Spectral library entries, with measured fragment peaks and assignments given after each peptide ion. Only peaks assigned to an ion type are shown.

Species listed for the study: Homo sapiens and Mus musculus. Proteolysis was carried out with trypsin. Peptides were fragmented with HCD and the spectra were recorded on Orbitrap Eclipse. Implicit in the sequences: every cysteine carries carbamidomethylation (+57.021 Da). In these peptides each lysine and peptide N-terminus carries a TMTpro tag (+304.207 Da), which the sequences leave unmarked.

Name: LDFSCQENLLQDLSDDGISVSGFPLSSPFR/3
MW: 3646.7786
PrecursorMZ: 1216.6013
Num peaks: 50
120.081 215 imm. F
175.119 328 y1
183.149 229 PL-28 internal
201.123 120 LS internal
211.144 172 PL internal
226.082 127 EN-18 internal
242.149 89 LQ internal
244.093 227 EN internal
245.128 164 y4-17^2+
258.108 115 QE internal
280.165 119 PLS-18 internal
288.082 88 DDG internal
289.096 139 CQ internal
298.176 135 PLS internal
305.161 187 y2-17
305.214 86 whole tag
357.177 211 ENL internal
385.208 90 PLSS internal
390.303 124 a1
402.214 524 y3-17
418.299 324 b1
419.240 306 y3
489.245 145 y4-17
506.272 234 y4
533.325 999 b2
593.304 159 y5
652.399 94 a3
680.393 642 b3
739.430 86 a4
749.414 310 b4-18
767.425 732 b4
786.413 173 y7-17
803.440 982 y7
899.460 204 a5
909.445 129 b5-18
927.455 464 b5
950.505 93 y8
1007.529 356 y9
1055.513 384 b6
1094.561 756 y10
1156.560 85 a7
1184.555 391 b7
1193.628 204 y11
1280.661 737 y12
1281.570 94 b8-17
1298.598 451 b8
1411.682 232 b9
1450.767 333 y14
1565.796 88 y15
1767.850 127 b12
Est. probability: 99%